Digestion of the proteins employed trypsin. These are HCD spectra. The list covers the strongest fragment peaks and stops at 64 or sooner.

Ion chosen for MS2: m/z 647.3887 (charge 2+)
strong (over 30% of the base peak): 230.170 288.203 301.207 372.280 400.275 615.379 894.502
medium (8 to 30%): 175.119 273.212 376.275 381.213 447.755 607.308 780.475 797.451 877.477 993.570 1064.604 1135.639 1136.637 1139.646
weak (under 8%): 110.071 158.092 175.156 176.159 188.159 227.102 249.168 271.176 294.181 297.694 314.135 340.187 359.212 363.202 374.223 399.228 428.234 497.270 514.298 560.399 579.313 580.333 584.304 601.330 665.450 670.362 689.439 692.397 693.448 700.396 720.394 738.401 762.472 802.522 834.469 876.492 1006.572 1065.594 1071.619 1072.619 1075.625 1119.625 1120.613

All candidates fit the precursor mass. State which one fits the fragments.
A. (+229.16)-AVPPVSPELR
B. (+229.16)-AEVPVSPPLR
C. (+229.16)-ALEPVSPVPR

A.

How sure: 99%
Interpreted peaks:
158.092  y1-17
175.119  y1
227.102  int(PE)
230.170  whole tag
271.176  y2-17
273.212  a1
288.203  y2
294.181  int(VPP)
301.207  b1
314.135  int(SPE)
340.187  int(PEL)
372.280  a2
381.213  int(PPVS)
399.228  y7(2+)
400.275  b2
447.755  y8(2+)
497.270  y4-17
514.298  y4
584.304  y5-17
601.330  y5
607.308  int(PPVSPE)
665.450  a5
693.448  b5
700.396  y6
762.472  b6-18
780.475  b6
797.451  y7
876.492  y8-18
877.477  y8-17
894.502  y8
993.570  y9
1006.572  b8